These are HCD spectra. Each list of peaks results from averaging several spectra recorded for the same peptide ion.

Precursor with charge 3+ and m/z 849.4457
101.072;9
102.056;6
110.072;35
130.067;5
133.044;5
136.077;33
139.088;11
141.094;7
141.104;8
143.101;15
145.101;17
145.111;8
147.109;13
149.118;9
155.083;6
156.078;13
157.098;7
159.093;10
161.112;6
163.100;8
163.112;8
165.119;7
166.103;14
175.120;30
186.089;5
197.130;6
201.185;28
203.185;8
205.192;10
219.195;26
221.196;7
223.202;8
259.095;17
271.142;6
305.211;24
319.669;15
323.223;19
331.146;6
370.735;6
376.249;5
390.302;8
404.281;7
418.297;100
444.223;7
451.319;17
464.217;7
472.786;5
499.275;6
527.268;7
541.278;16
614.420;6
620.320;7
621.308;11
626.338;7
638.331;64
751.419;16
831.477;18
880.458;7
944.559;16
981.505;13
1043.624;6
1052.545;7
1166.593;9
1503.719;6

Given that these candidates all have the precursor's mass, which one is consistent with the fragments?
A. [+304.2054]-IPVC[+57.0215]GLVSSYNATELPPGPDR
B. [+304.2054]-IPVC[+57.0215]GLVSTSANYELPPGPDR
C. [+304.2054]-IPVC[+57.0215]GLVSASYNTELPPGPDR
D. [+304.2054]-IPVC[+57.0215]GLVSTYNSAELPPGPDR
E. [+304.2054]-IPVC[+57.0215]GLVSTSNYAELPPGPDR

It's A: [+304.2054]-IPVC[+57.0215]GLVSSYNATELPPGPDR.

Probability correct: 99%
Matched peaks: 102.056 imm(E), 133.044 imm(C(cam)), 136.077 imm(Y), 155.083 internal PG, 175.120 y1, 186.089 internal NA, 197.130 internal PV, 271.142 y5 2+, 305.211 whole tag, 319.669 y6 2+, 331.146 internal C[+57.0215]GL, 390.302 a1, 418.297 b1, 444.223 y4, 464.217 internal PPGPD, 527.268 internal PVC[+57.0215]GL, 541.278 y5, 614.420 b3, 620.320 y6-H2O, 621.308 y6-NH3, 626.338 internal PVC[+57.0215]GLV, 638.331 y6, 751.419 y7, 831.477 b5, 880.458 y8, 944.559 b6, 981.505 y9, 1043.624 b7, 1052.545 y10, 1166.593 y11, 1503.719 y14